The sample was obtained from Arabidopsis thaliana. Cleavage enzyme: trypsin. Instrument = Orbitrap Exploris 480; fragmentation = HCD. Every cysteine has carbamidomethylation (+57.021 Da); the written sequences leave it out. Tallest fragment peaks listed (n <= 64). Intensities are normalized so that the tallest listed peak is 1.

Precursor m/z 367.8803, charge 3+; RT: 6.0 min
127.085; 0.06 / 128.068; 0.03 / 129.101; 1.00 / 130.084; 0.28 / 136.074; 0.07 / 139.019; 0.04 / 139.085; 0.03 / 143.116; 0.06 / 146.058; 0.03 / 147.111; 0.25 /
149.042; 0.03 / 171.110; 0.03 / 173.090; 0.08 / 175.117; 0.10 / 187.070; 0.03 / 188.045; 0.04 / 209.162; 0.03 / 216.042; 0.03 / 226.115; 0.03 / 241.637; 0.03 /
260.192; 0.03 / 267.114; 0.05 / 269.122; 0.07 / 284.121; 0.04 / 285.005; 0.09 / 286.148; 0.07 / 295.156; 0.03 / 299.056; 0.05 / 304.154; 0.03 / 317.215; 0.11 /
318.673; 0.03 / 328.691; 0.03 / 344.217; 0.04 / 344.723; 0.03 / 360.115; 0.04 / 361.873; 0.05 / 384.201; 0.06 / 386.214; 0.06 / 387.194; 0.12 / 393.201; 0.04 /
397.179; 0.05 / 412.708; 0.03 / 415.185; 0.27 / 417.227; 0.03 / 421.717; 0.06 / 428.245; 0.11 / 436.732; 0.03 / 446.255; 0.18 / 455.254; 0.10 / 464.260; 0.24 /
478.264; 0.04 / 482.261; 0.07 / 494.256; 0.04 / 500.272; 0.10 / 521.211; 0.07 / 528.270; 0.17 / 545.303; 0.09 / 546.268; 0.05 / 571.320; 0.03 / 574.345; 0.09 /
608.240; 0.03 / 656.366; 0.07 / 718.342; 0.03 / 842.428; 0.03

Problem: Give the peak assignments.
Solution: y1-H2O at 129.101, y1-NH3 at 130.084, y1 at 147.111, y2 at 260.192, b2-NH3 at 269.122, b2 at 286.148, y3 at 317.215, b5++ at 328.691, y6++ at 344.217, parent-H2O+++ at 361.873, b6-H2O++ at 384.201, a3 at 387.194, b6++ at 393.201, b3-H2O at 397.179, b7-H2O++ at 412.708, b3 at 415.185, b7++ at 421.717, y4-H2O at 428.245, y4 at 446.255, b8++ at 478.264, b4 at 528.270, y5 at 574.345, b5 at 656.366, b7 at 842.428

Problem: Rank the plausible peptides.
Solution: EREIKEGIK, secure

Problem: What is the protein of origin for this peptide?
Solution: Large ribosomal subunit protein uL29c (RPL29, Q9FJP3), residues 123 to 131 (shared; other genes: 1).